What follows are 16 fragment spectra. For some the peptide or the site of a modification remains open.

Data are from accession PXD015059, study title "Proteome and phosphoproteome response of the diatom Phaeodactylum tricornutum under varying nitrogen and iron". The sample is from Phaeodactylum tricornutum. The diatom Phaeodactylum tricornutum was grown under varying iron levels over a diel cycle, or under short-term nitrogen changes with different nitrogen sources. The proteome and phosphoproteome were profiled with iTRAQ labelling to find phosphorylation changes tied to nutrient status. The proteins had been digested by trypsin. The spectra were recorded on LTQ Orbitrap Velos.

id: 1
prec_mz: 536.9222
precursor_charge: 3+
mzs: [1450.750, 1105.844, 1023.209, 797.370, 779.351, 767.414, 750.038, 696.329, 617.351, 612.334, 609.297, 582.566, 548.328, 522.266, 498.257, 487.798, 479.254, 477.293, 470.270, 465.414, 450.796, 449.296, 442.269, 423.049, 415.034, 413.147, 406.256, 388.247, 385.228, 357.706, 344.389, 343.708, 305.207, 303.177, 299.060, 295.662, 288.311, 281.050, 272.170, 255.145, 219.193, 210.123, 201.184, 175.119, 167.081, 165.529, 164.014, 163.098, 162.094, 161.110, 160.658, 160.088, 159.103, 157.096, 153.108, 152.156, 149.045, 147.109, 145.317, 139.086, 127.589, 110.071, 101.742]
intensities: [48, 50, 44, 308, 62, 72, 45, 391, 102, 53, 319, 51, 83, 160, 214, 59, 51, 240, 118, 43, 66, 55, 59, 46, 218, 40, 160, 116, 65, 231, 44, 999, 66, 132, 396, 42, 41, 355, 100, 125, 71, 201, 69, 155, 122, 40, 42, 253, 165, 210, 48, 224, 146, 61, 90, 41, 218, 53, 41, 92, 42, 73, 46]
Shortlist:
1. [iTRAQ8plex]-TAAS[Phospho]PTSSSYPR: almost certain
Intensity explained: 27%
Peak assignments: 175.119 y1, 255.145 y2-NH3, 272.170 y2, 406.256 b1, 449.296 a2, 477.293 b2, 522.266 y4, 548.328 b3, 609.297 y5, 617.351 b4-H3PO4, 696.329 y6, 779.351 y7-H2O, 797.370 y7

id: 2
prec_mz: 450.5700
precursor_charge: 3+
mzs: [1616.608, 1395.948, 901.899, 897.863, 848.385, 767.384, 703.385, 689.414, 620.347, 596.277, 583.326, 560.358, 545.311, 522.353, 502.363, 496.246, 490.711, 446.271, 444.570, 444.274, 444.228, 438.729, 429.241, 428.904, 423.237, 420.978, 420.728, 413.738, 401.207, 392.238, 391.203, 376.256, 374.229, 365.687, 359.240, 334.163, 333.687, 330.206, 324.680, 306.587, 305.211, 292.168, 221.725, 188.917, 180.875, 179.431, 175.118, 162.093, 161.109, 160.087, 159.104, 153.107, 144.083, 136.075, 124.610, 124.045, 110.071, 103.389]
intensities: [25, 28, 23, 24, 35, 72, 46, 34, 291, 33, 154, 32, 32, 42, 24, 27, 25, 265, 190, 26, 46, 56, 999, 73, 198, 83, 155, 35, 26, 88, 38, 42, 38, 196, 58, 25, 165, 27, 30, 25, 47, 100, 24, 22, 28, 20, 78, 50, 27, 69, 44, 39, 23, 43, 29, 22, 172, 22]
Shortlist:
1. [iTRAQ8plex]-SIDM[Oxidation]HSLAR: highly likely
Intensity explained: 63%
Peak assignments: 110.071 imm H, 175.118 y1, 292.168 y5++, 305.211 intact tag, 333.687 y6-CH4SO++, 359.240 y3, 365.687 y6++, 392.238 b1, 429.241 y4-NH3, 444.570 prec-H2O+++, 446.271 y4, 496.246 b6++, 583.326 y5, 620.347 b3, 703.385 b4-CH4SO, 767.384 b4

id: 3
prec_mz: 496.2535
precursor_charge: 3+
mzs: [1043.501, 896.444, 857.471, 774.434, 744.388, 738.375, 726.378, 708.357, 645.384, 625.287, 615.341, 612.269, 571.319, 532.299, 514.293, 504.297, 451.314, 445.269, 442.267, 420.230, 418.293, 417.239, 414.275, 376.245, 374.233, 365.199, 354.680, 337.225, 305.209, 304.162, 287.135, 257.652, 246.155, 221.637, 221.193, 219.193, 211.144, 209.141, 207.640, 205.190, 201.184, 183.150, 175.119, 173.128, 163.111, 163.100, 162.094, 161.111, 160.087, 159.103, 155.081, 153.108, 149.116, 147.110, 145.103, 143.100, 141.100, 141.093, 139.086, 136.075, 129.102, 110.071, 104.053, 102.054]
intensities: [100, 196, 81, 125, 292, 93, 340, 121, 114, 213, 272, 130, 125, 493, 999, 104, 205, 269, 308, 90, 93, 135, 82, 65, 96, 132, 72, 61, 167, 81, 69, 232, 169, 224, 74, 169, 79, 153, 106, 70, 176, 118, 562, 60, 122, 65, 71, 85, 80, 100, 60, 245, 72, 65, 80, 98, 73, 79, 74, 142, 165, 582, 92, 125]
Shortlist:
1. [iTRAQ8plex]-S[Phospho]ASLETPLER: highly likely
Intensity explained: 44%
Peak assignments: 102.054 imm E, 175.119 y1, 183.150 PL-CO internal, 211.144 PL internal, 257.652 y4++, 287.135 y2-NH3, 304.162 y2, 417.239 y3, 420.230 y7-H2O++, 445.269 b2-H3PO4, 514.293 y4, 532.299 b3-H3PO4, 612.269 b3-H2O, 615.341 y5, 645.384 b4-H3PO4, 726.378 y6-H2O, 744.388 y6, 774.434 b5-H3PO4, 857.471 y7

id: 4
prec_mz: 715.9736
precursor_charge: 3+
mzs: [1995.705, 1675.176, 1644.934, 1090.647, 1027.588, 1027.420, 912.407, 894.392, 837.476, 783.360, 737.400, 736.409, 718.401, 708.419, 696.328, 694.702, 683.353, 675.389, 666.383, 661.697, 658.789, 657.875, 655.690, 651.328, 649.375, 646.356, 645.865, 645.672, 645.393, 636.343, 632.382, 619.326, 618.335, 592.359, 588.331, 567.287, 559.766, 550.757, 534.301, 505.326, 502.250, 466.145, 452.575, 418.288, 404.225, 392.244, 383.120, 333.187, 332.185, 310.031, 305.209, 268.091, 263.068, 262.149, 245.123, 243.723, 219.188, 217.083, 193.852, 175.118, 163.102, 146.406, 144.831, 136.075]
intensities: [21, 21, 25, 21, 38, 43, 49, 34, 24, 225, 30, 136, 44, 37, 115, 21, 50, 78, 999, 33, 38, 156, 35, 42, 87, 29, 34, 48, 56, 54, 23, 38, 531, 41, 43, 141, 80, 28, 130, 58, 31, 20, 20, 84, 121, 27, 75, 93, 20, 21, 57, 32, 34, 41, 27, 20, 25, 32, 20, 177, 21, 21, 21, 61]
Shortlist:
1. [iTRAQ8plex]-LSSGSTS[Phospho]DDESEYAASR: more likely than not
2. [iTRAQ8plex]-LSSGST[Phospho]SDDESEYAASR: less likely
Peak assignments (first sequence): 136.075 imm Y, 175.118 y1, 245.123 y2-NH3, 262.149 y2, 305.209 intact tag, 333.187 y3, 404.225 y4, 505.326 b2, 567.287 y5, 592.359 b3, 649.375 b4, 696.328 y6, 708.419 a5, 718.401 b5-H2O, 736.409 b5, 783.360 y7, 894.392 y8-H2O, 912.407 y8, 1027.420 y9

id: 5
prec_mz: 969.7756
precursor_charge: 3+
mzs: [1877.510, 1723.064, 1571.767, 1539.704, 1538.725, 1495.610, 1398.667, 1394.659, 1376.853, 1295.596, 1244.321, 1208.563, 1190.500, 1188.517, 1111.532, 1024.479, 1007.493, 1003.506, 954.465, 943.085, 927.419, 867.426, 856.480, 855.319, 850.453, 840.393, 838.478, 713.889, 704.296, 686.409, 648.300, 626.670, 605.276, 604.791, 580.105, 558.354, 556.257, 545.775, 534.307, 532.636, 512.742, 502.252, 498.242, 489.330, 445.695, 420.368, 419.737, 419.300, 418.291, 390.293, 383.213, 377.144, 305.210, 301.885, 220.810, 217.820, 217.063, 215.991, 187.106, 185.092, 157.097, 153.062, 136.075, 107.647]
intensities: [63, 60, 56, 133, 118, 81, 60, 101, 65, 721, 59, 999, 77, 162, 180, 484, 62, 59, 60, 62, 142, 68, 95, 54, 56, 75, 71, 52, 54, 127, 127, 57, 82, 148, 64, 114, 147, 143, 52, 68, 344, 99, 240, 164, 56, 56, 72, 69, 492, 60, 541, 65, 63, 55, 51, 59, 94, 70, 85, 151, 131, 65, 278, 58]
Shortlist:
1. [iTRAQ8plex]-IAS[Phospho]QTSM[Oxidation]SYGSVSPSPSNLDDHAR: almost certain
Intensity explained: 69%
Peak assignments: 136.075 imm Y, 157.097 SP-CO internal, 185.092 SP internal, 187.106 SV internal, 305.210 intact tag, 383.213 y3, 418.291 b1, 489.330 b2, 498.242 y4, 512.742 y9++, 556.257 y10++, 558.354 b3-H3PO4, 604.791 y11++, 648.300 y12++, 686.409 b4-H3PO4, 840.393 y7, 867.426 b5-H2O, 927.419 y8, 954.465 b6-H2O, 1024.479 y9, 1188.517 b8-H2O, 1208.563 y11, 1295.596 y12, 1394.659 y13, 1538.725 y15

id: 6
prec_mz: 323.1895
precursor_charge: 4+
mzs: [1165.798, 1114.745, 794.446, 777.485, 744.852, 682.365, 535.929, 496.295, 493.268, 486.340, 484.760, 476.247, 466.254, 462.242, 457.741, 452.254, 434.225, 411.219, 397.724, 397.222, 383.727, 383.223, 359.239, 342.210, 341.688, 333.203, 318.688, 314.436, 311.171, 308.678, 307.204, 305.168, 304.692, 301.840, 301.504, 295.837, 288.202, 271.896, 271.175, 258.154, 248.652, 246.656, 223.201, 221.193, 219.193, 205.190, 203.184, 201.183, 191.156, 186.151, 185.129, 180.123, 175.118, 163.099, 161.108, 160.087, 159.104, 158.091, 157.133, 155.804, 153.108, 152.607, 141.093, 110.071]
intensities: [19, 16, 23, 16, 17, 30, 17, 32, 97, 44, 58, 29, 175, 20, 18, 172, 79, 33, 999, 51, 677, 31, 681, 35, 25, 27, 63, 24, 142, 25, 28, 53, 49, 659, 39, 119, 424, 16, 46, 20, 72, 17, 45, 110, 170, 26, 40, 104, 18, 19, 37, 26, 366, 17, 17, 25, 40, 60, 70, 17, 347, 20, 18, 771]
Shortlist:
1. [iTRAQ8plex]-FRGEHALR: almost certain
Intensity explained: 55%
Peak assignments: 110.071 imm H, 157.133 AL-CO internal, 158.091 y1-NH3, 175.118 y1, 180.123 y3++, 185.129 AL internal, 248.652 y4++, 271.175 y2-NH3, 288.202 y2, 304.692 b2++, 311.171 b5+++, 318.688 prec-H2O++++, 333.203 b3++, 341.688 y6++, 342.210 y3-NH3, 359.239 y3, 397.724 b4++, 411.219 y7-NH3++, 457.741 b5-NH3++, 466.254 b5++, 496.295 y4, 682.365 y6, 794.446 b4

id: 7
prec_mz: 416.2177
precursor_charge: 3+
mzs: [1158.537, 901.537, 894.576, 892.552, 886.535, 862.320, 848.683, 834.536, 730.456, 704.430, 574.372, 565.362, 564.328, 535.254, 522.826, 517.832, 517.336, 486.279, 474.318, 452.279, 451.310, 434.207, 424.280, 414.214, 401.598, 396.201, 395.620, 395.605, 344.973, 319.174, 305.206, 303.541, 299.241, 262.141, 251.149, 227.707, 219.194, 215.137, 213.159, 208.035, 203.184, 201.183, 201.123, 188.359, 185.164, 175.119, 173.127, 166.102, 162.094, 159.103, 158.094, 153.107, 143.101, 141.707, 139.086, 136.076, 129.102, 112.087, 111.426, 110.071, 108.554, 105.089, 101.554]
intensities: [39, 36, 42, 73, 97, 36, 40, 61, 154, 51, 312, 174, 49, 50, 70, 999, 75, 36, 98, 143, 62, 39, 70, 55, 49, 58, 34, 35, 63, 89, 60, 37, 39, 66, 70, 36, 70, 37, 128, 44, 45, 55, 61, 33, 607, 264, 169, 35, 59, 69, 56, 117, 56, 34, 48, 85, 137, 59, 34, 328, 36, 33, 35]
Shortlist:
1. [iTRAQ8plex]-FLM[Oxidation]TDGSR: highly likely
Intensity explained: 15%
Peak assignments: 112.087 imm R-NH3, 158.094 y1-NH3, 175.119 y1, 319.174 y3, 424.280 a1, 434.207 y4, 452.279 b1, 535.254 y5, 565.362 b2

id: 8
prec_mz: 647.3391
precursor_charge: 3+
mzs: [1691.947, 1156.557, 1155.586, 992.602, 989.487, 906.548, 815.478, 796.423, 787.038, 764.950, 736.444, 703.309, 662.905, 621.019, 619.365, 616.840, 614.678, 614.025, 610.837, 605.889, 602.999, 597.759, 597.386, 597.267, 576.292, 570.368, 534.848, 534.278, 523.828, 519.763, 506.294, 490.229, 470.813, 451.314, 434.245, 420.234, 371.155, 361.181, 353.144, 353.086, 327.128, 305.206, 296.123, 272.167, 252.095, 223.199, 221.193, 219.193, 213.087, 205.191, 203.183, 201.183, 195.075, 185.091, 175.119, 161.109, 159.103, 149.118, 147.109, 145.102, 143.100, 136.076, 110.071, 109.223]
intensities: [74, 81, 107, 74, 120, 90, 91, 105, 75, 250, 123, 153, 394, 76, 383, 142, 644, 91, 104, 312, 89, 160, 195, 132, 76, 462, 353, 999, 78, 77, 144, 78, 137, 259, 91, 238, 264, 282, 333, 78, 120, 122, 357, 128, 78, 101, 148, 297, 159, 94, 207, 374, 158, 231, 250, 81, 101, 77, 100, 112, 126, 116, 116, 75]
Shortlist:
1. [Acetyl]-S[Phospho]TTGFNAAGAGK[iTRAQ8plex]K[iTRAQ8plex]: more likely than not
2. [Acetyl]-ST[Phospho]TGFNAAGAGK[iTRAQ8plex]K[iTRAQ8plex]: less likely
Peak assignments (first sequence): 213.087 b2-H3PO4, 371.155 b4-H3PO4, 451.314 y1, 470.813 y3++, 534.848 y5++, 570.368 y6++, 605.889 y7++, 614.678 prec-H3PO4+++, 662.905 y8++, 703.309 b7-H3PO4, 736.444 y9++, 764.950 y10++, 815.478 y11++

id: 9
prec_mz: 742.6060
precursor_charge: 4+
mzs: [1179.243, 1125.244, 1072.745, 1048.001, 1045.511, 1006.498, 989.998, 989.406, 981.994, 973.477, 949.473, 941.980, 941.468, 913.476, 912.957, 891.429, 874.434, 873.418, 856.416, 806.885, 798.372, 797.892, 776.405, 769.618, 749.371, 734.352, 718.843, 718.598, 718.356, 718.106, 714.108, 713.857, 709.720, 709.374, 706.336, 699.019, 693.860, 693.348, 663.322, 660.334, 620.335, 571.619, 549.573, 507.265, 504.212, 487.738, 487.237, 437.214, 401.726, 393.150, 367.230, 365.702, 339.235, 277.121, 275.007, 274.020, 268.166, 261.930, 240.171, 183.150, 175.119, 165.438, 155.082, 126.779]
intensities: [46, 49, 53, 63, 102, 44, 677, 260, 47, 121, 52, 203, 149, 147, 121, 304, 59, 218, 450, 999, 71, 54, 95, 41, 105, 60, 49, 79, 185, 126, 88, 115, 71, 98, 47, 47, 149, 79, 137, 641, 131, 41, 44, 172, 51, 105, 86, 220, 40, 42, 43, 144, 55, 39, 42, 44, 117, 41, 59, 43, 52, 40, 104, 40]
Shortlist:
1. [iTRAQ8plex]-SDS[Phospho]SLDPGIVPSRPSDSHEGTTSVR: about even
2. [iTRAQ8plex]-SDSS[Phospho]LDPGIVPSRPSDSHEGTTSVR: less likely
3. [iTRAQ8plex]-S[Phospho]DSSLDPGIVPSRPSDSHEGTTSVR: less likely
Peak assignments (first sequence): 155.082 PG internal, 175.119 y1, 268.166 PGI internal, 367.230 PGIV internal, 487.237 y9++, 487.738 y9++ isotope, 507.265 b2, 620.335 y6, 660.334 y19+++, 663.322 b4-H3PO4, 706.336 y13-NH3++, 718.106 prec-H3PO4++++, 718.356 prec-H3PO4++++ isotope, 749.371 y7, 776.405 b5-H3PO4, 797.892 y15-H2O++, 798.372 y15-NH3++, 806.885 y15++, 856.416 y16++, 891.429 b6-H3PO4, 912.957 y17++, 941.468 y18++, 973.477 y9, 989.406 b6, 989.998 y19++, 1045.511 b8-H3PO4

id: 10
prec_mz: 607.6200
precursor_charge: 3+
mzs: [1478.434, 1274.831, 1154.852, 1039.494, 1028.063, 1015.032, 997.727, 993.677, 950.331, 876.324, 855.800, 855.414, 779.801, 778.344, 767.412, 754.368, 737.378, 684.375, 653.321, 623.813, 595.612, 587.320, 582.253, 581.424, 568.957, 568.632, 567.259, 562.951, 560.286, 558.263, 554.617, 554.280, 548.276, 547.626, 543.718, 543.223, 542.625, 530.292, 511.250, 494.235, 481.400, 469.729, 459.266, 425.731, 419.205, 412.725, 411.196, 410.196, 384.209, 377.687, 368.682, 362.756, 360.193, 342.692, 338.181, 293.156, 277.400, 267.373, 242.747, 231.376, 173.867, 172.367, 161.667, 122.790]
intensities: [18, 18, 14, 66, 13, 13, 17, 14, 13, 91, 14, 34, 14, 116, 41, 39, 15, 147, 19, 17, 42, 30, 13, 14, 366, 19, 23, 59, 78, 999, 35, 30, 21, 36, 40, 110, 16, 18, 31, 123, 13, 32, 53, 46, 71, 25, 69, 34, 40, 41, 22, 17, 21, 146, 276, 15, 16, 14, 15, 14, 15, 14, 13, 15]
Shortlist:
1. [iTRAQ8plex]-M[Oxidation]SNTTTT[Phospho]PGAVQGR: highly likely
2. [iTRAQ8plex]-M[Oxidation]SNTTT[Phospho]TPGAVQGR: less likely
Intensity explained: 16%
Peak assignments (first sequence): 342.692 y7++, 384.209 y8-H3PO4++, 459.266 y4, 587.320 y6, 653.321 b3, 684.375 y7, 754.368 b4, 767.412 y8-H3PO4, 855.414 b5, 1039.494 b7-H3PO4

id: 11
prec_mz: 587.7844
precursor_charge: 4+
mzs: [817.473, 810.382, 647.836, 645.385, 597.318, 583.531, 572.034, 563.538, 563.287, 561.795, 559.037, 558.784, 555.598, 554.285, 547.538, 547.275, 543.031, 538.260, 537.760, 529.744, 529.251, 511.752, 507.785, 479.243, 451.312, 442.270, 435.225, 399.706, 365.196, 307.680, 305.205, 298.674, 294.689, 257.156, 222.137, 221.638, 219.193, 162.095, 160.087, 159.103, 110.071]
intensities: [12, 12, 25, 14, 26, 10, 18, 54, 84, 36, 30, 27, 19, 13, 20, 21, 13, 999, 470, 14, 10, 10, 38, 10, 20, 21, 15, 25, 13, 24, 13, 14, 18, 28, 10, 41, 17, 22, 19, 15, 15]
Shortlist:
1. [iTRAQ8plex]-HATDS[Phospho]ASTAGTM[Oxidation]ATGHK[iTRAQ8plex]: highly likely
2. [iTRAQ8plex]-HAT[Phospho]DSASTAGTM[Oxidation]ATGHK[iTRAQ8plex]: less likely
Intensity explained: 23%
Peak assignments (first sequence): 110.071 imm H, 221.638 b1++, 222.137 b1++ isotope, 257.156 b2++, 294.689 y2++, 298.674 b3-H2O++, 307.680 b3++, 365.196 b4++, 399.706 b5-H3PO4++, 435.225 b6-H3PO4++, 442.270 b1, 451.312 y1, 529.251 b8-H3PO4++, 561.795 y8++, 563.287 prec-H3PO4++++, 563.538 prec-H3PO4++++ isotope, 583.531 prec-NH3++++, 597.318 y9++, 645.385 y3, 647.836 y10++, 810.382 y13++, 817.473 y5

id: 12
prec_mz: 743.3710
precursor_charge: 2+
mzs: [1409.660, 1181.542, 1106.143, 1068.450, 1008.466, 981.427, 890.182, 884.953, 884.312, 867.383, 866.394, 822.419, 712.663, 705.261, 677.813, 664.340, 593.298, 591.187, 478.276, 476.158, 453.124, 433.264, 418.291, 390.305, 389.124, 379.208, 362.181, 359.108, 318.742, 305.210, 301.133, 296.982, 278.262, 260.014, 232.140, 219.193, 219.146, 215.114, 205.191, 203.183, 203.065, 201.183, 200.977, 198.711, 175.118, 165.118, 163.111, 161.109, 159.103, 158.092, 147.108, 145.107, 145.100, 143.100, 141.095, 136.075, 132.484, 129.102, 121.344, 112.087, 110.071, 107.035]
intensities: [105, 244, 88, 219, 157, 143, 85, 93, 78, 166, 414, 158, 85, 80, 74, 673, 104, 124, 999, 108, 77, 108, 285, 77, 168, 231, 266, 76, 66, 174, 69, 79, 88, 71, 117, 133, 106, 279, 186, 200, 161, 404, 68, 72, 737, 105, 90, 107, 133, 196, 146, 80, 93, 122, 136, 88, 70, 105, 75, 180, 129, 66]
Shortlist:
1. [iTRAQ8plex]-ISDSDADVFGR: highly likely
Intensity explained: 53%
Peak assignments: 112.087 imm R-NH3, 158.092 y1-NH3, 175.118 y1, 203.065 SD internal, 215.114 y2-NH3, 232.140 y2, 305.210 intact tag, 362.181 y3-NH3, 379.208 y3, 390.305 a1, 418.291 b1, 478.276 y4, 593.298 y5, 664.340 y6, 822.419 b5, 866.394 y8, 981.427 y9, 1008.466 b7, 1068.450 y10

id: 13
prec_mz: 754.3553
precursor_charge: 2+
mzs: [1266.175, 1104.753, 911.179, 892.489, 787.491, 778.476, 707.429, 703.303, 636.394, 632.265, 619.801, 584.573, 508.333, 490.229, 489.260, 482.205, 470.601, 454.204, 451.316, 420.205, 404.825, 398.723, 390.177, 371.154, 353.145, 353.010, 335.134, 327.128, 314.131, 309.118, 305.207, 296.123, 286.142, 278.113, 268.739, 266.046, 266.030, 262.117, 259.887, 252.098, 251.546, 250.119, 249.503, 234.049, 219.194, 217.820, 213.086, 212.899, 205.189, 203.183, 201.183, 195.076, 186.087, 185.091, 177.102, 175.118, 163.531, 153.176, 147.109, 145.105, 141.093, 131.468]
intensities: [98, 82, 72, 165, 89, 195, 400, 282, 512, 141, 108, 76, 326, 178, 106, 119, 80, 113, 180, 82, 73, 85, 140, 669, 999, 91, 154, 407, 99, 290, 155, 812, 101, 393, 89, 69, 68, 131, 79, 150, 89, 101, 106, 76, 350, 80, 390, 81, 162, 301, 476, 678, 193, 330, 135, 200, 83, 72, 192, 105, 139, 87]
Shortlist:
1. [Acetyl]-S[Phospho]TTGFNAAGAGK[iTRAQ8plex]: about even
2. [Acetyl]-ST[Phospho]TGFNAAGAGK[iTRAQ8plex]: less likely
3. [Acetyl]-STT[Phospho]GFNAAGAGK[iTRAQ8plex]: less likely
Peak assignments (first sequence): 186.087 GAG internal, 213.086 b2-H3PO4, 314.131 b3-H3PO4, 371.154 b4-H3PO4, 390.177 GFNA internal, 451.316 y1, 508.333 y2, 632.265 b6-H3PO4, 636.394 y4, 703.303 b7-H3PO4, 707.429 y5, 778.476 y6

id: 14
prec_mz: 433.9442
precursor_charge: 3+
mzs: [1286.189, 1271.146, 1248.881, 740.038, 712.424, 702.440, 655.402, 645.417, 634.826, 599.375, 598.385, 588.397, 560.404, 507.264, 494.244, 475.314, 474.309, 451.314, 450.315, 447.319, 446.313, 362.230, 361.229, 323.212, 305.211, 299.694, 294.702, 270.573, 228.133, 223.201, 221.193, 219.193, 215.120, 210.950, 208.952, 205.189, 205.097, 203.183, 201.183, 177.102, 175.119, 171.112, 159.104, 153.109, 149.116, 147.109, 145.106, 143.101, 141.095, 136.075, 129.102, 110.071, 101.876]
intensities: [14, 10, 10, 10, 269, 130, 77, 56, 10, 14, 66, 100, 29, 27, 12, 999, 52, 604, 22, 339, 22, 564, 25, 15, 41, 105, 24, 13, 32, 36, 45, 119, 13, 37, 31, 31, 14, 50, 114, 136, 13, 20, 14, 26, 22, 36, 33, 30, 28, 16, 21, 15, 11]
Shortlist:
1. [iTRAQ8plex]-GLIGGFK[iTRAQ8plex]: almost certain
Intensity explained: 78%
Peak assignments: 171.112 IG internal, 177.102 GF-CO internal, 205.097 GF internal, 228.133 IGG internal, 299.694 y2++, 305.211 intact tag, 362.230 b1, 447.319 a2, 451.314 y1, 475.314 b2, 560.404 a3, 588.397 b3, 598.385 y2, 645.417 b4, 655.402 y3, 702.440 b5, 712.424 y4

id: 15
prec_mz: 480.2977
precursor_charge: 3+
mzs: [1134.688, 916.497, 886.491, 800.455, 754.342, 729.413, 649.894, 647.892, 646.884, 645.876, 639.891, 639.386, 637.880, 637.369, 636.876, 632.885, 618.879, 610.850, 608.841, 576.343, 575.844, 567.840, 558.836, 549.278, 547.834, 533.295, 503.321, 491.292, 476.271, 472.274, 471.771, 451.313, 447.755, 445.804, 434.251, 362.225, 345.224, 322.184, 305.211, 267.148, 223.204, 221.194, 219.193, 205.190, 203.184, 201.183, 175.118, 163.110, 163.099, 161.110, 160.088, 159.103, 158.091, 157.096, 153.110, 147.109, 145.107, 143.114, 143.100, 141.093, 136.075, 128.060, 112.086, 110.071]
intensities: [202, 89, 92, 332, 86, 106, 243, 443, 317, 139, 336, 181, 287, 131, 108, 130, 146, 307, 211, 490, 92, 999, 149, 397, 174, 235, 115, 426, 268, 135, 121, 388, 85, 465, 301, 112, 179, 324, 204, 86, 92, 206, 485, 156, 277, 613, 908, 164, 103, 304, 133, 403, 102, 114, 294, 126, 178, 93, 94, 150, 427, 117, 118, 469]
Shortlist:
1. [iTRAQ8plex]-EDK[iTRAQ8plex]LGIR: almost certain
Intensity explained: 25%
Peak assignments: 112.086 imm R-NH3, 158.091 y1-NH3, 175.118 y1, 305.211 intact tag, 345.224 y3, 434.251 b1, 445.804 y5++, 491.292 b3++, 503.321 y6++, 547.834 b4++, 549.278 b2, 576.343 b5++, 632.885 b6++

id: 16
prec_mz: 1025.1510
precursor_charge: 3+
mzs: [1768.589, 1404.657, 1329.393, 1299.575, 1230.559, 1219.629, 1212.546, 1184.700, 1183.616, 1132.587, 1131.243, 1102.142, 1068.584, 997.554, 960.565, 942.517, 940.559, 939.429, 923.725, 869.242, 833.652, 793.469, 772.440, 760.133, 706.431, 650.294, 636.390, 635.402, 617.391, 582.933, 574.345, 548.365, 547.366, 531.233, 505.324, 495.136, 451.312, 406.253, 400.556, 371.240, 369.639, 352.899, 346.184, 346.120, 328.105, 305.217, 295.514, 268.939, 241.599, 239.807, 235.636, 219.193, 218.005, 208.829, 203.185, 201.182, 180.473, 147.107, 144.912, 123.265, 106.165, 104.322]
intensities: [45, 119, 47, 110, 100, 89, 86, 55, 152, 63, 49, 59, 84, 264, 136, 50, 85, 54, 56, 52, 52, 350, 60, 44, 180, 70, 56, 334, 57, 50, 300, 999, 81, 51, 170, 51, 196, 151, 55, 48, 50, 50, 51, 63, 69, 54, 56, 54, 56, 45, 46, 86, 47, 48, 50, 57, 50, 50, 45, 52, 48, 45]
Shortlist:
1. [iTRAQ8plex]-TVS[Phospho]PTSGSESGQSATEDAGFSASPK[iTRAQ8plex]: highly likely
Intensity explained: 65%
Peak assignments: 346.120 TED internal, 406.253 b1, 451.312 y1, 505.324 b2, 548.365 y2, 574.345 b3-H3PO4, 617.391 y3-H2O, 635.402 y3, 706.431 y4, 772.440 b5-H3PO4, 793.469 y5, 939.429 b6-H2O, 940.559 y6, 997.554 y7, 1068.584 y8, 1132.587 b9-H3PO4, 1183.616 y9, 1212.546 b9-H2O, 1219.629 b10-H3PO4, 1230.559 b9, 1299.575 b10-H2O, 1404.657 b12-H3PO4